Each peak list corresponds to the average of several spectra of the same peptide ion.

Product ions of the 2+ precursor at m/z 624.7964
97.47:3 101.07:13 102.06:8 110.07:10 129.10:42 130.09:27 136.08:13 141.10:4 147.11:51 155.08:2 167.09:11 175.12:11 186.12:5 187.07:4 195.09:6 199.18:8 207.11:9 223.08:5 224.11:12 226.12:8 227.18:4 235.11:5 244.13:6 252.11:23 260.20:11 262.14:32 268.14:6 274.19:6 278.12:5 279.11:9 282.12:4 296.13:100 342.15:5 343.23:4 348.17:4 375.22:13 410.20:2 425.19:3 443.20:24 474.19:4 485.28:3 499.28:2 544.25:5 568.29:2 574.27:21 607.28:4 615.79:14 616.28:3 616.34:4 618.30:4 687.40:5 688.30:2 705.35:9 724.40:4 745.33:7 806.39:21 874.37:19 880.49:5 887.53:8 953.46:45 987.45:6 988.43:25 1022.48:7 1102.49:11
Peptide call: TH[Carbamidomethyl]FTSGGELDK
ID confidence: 98%
Next best: nothing close
PTMs: carbamidomethylation on H2
Elemental formula: C53H81N15O20
Monoisotopic mass: 1247.5782 Da
Share of listed intensity explained: 66%
From protein: Thiosulfate-binding protein (cysP, P16700)
Location: 321-331
Residues whose order the peaks leave open: none
Annotation:
mz,ion
102.06,immonium E
110.07,immonium H
129.10,y(1)-H2O
130.09,y(1)-NH3
147.11,y(1)
187.07,int. GE
244.13,y(2)-H2O
262.14,y(2)
268.14,a(2)
278.12,b(2)-H2O
296.13,b(2)
342.15,int. H[Carbamidomethyl]F
375.22,y(3)
425.19,b(3)-H2O
443.20,b(3)
544.25,b(4)
574.27,y(10)²⁺
615.79,precursor-H2O²⁺
616.28,precursor-NH3²⁺
618.30,y(6)
688.30,b(6)
705.35,y(7)
745.33,b(7)
806.39,y(8)
874.37,b(8)
953.46,y(9)
987.45,b(9)
1102.49,b(10)

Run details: The sample was sourced from Escherichia coli. Tandem mass spectra were obtained by HCD.